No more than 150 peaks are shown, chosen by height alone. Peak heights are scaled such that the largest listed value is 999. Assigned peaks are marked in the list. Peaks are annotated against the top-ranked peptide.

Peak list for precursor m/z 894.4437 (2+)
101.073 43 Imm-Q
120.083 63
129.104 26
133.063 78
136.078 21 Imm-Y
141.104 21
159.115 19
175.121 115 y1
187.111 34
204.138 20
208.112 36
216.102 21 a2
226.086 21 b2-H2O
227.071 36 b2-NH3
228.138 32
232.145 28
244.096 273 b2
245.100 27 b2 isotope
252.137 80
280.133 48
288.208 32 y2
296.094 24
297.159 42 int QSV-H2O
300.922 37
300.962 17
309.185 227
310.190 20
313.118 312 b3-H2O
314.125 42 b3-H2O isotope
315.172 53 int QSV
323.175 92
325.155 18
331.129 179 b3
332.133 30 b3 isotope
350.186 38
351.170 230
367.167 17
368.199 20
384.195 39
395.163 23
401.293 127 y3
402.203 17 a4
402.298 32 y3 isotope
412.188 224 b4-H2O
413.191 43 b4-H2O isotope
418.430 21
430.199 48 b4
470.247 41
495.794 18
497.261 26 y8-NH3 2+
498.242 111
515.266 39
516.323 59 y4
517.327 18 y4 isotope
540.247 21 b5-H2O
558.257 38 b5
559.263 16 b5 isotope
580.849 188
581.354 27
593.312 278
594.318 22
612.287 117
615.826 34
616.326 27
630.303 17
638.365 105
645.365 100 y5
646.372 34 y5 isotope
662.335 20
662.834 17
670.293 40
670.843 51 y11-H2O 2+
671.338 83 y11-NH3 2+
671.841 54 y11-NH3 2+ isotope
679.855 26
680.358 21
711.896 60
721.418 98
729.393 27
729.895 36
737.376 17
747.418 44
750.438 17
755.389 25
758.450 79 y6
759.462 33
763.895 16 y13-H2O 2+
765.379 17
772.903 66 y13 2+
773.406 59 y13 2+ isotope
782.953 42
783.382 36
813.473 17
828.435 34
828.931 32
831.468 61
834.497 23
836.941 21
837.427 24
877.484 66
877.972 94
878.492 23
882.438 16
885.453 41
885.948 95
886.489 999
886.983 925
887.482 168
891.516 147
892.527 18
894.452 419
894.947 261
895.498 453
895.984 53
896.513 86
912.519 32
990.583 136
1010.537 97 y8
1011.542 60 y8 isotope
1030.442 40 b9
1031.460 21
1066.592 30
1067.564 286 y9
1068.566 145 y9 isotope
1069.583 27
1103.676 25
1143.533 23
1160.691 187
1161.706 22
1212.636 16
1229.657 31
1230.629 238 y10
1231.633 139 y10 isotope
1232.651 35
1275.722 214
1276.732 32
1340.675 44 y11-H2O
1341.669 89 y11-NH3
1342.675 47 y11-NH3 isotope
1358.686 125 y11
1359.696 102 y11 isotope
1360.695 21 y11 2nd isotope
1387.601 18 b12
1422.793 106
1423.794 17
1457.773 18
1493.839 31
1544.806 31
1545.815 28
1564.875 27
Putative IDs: {"DQSVQYGN[+0.9840]HIEDLIR": 0.95}
Mods: deamidation on N8; Calculated mass: 1786.8486 Da; Mass error: +13.6 ppm; Order taken from the database: D1-Q2, N8-H9

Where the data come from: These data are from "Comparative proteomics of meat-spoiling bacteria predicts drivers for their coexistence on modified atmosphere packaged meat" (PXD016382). Conditions of this sample: material: bacterial cells; medium: meat simulation medium; time: exponential growth phase. Protease used: trypsin. The measurements used Q Exactive HF-X as the mass spectrometer and HCD for fragmentation.